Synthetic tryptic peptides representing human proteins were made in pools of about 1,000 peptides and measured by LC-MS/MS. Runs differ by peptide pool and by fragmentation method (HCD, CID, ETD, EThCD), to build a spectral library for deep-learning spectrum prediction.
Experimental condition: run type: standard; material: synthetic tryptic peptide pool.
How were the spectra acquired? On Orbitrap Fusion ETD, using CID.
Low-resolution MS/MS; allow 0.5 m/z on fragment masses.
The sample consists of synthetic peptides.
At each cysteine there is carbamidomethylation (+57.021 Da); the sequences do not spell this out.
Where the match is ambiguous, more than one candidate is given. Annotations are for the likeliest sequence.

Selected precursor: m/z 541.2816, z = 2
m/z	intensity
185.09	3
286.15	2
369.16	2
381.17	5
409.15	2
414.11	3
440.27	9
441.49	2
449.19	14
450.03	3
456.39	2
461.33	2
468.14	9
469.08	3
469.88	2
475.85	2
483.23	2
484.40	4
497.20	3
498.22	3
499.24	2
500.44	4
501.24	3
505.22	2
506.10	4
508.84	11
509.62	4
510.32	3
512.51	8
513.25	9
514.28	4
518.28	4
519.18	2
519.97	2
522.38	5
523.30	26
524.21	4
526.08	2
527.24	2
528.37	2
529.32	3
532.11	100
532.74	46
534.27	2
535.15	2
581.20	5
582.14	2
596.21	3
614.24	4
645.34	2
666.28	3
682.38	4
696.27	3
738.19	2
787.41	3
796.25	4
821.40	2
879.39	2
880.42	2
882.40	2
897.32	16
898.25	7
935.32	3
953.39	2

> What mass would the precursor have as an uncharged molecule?
It is 1080.549 Da, since (m/z − 1.00728) × 2 gives that value.

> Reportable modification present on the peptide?
Reportable modification: yes; oxidation on M9.

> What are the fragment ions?
b2 (185.09); b3 (286.15); y3 (381.17); y8-H2O++ (440.27); y8++ (449.19); y4 (468.14); y4 iso1 (469.08); b5-H2O (483.23); prec-H2O++ (532.11); y5 (581.20); y5 iso1 (582.14); b6-H2O (596.21); b6 (614.24); y7 (796.25); y8-H2O (879.39); y8 (897.32); y8 iso1 (898.25); b9 (935.32)

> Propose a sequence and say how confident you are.
LATNTLSSM[+15.9949]K [0.99]

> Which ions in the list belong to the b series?
b2, b3, b6 and b9.

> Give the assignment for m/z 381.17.
m/z 381.17 corresponds to y3, i.e. the last 3 residues (SMK), charge 1+.

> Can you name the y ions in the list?
y3, y4, y5, y7 and y8.